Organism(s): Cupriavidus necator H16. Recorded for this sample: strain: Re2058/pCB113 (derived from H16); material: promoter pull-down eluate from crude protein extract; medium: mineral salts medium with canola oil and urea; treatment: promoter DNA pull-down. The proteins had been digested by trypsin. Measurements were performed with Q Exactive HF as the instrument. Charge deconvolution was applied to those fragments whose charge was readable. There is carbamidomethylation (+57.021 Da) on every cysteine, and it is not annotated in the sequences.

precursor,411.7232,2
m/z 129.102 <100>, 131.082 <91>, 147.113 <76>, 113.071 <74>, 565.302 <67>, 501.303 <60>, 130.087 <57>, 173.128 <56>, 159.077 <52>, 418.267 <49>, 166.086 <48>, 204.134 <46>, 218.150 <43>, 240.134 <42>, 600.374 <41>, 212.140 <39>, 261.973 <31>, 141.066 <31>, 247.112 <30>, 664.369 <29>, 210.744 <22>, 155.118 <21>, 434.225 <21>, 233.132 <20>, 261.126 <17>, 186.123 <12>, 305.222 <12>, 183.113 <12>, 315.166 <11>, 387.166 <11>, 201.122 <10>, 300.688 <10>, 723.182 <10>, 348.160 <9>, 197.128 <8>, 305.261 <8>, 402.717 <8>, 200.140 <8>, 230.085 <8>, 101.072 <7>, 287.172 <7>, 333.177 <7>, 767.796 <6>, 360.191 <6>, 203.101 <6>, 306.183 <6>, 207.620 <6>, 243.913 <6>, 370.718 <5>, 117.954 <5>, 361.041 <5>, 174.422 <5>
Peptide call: GTVM(+15.99)ISAK [almost certain]
Modified residues: oxidation on M4 | Theoretical neutral mass: 821.4317 Da | Matched intensity: 62% | Source protein: Hsp20/alpha crystallin family protein (ibpA3, Q0KA57) | Taxon: Cupriavidus necator | Order not fixed by the main ion series: G1-T2, I5-S6
Identified fragments: 147.113 y_1+ +K, 218.150 y_2+ +A, 418.267 y_4+ +IS, 565.302 y_5+ +M(+15.99), 664.369 y_6+ +V, 159.077 b_2+ +GT, 129.102 y_1-H2O+, 130.087 y_1-NH3+, 200.140 y_2-H2O+, 201.122 y_2-NH3+, 287.172 y_3-H2O+, 501.303 y_5-CH4SO+, 600.374 y_6-CH4SO+, 141.066 b_2-H2O+, 240.134 b_3-H2O+, 387.166 b_4-H2O+, 131.082 a_2+, 402.717 precursor-H2O++, 233.132 internal-M(+15.99)I-CO, 247.112 internal-VM(+15.99), 261.126 internal-M(+15.99)I, 348.160 internal-TVM(+15.99)